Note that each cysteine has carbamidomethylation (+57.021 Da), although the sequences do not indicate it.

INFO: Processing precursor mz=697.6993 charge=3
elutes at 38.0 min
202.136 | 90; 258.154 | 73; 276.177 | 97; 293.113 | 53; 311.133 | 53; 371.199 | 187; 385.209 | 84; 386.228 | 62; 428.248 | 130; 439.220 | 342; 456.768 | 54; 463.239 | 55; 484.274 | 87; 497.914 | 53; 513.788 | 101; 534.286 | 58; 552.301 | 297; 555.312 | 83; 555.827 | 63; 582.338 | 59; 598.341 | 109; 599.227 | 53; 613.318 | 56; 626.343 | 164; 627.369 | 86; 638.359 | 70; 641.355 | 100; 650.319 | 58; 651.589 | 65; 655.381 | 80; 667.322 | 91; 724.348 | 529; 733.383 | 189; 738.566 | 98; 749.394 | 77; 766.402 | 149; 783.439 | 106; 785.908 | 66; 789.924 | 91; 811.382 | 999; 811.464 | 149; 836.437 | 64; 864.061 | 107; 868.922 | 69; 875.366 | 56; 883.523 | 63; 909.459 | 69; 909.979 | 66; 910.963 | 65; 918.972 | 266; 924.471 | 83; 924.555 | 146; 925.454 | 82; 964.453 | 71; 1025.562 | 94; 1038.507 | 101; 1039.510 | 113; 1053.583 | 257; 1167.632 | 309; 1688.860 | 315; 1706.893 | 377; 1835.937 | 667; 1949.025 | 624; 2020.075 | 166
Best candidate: AALEQLKGLENLSGDLYEK (almost certain, 99%)
Chemical formula: C92H151N23O32 | Mass error: -6.4 ppm | Matched intensity: 67% | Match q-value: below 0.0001 | Protein: Aminopeptidase N (pepN, P04825) | Stretches of unproven order: K7-G8, Y17-K19
Fragment matches:
202.136 | 90 "n/a"; 258.154 | 73 "n/a"; 276.177 | 97 "n/a"; 293.113 | 53 "YE internal"; 311.133 | 53 "n/a"; 371.199 | 187 "n/a"; 385.209 | 84 "b_4"; 386.228 | 62 "n/a"; 428.248 | 130 "KGLE internal"; 439.220 | 342 "y_3"; 456.768 | 54 "n/a"; 463.239 | 55 "n/a"; 484.274 | 87 "LEQL internal"; 497.914 | 53 "n/a"; 513.788 | 101 "n/a"; 534.286 | 58 "y_4-18"; 552.301 | 297 "y_4"; 555.312 | 83 "n/a"; 555.827 | 63 "n/a"; 582.338 | 59 "n/a"; 598.341 | 109 "n/a"; 599.227 | 53 "n/a"; 613.318 | 56 "n/a"; 626.343 | 164 "b_6"; 627.369 | 86 "n/a"; 638.359 | 70 "n/a"; 641.355 | 100 "n/a"; 650.319 | 58 "n/a"; 651.589 | 65 "n/a"; 655.381 | 80 "n/a"; 667.322 | 91 "y_5"; 724.348 | 529 "y_6"; 733.383 | 189 "y_13(2+)"; 738.566 | 98 "n/a"; 749.394 | 77 "n/a"; 766.402 | 149 "n/a"; 783.439 | 106 "n/a"; 785.908 | 66 "n/a"; 789.924 | 91 "y_14(2+)"; 811.382 | 999 "y_7"; 811.464 | 149 "b_8"; 836.437 | 64 "n/a"; 864.061 | 107 "n/a"; 868.922 | 69 "n/a"; 875.366 | 56 "n/a"; 883.523 | 63 "n/a"; 909.459 | 69 "y_16-18(2+)"; 909.979 | 66 "n/a"; 910.963 | 65 "n/a"; 918.972 | 266 "n/a"; 924.471 | 83 "y_8"; 924.555 | 146 "b_9"; 925.454 | 82 "n/a"; 964.453 | 71 "n/a"; 1025.562 | 94 "n/a"; 1038.507 | 101 "y_9"; 1039.510 | 113 "y_9 iso1"; 1053.583 | 257 "b_10"; 1167.632 | 309 "b_11"; 1688.860 | 315 "y_15-18"; 1706.893 | 377 "y_15"; 1835.937 | 667 "y_16"; 1949.025 | 624 "y_17"; 2020.075 | 166 "y_18"

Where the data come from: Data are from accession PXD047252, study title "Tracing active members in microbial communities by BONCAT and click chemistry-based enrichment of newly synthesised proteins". Organisms in this study: Saccharomyces cerevisiae and Escherichia coli str. K-12 substr. W3110. Sample details: extract: newly synthesised protein eluate (amino acid-blocked streptavidin beads). The proteins underwent trypsin digestion. Tandem mass spectra were obtained on Bruker Daltonics timsTOF series.